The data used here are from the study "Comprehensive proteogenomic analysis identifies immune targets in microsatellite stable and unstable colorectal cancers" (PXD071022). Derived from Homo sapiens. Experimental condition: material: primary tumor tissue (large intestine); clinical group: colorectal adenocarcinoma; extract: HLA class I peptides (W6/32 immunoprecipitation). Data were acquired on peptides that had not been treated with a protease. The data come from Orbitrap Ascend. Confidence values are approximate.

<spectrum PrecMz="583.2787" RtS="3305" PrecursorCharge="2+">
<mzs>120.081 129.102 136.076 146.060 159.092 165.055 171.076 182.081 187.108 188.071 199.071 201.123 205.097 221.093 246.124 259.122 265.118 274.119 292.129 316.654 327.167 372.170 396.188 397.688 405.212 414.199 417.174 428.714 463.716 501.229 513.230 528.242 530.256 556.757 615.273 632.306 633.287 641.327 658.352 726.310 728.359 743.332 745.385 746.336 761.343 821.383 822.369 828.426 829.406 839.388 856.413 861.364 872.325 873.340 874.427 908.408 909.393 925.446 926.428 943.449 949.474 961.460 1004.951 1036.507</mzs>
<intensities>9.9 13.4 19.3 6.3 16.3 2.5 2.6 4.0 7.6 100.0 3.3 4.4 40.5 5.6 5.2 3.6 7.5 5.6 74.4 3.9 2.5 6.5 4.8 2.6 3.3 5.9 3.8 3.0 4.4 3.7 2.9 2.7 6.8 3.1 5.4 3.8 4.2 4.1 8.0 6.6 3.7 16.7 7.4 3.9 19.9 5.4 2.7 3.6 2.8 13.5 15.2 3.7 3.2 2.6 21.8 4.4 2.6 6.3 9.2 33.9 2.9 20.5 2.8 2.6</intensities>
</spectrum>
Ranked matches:
1. ESKSSNQLSW [99%]
Monoisotopic mass: 1164.5411 Da; Precursor error: +1.5 ppm; Share of listed intensity explained: 51%; Taxon: Homo sapiens; Stretches of unproven order: S4-N6
Annotated peaks: 292.129 (y2), 205.097 (y1), 943.449 (b9-H2O), 874.427 (b8), 961.460 (b9), 761.343 (b7), 743.332 (b7-H2O), 159.092 (immonium W), 856.413 (b8-H2O), 372.170 (b7-H2O^2+), 414.199 (b4-H2O), 274.119 (y2-H2O), 821.383 (y7), 615.273 (b6-H2O), 201.123 (internal-LS), 633.287 (b6), 417.174 (internal-SSNQ), 501.229 (b5-H2O), 199.071 (b2-H2O), 405.212 (y3), 428.714 (b8-H2O^2+), 949.474 (y8), 1036.507 (y9), 327.167 (b3-H2O)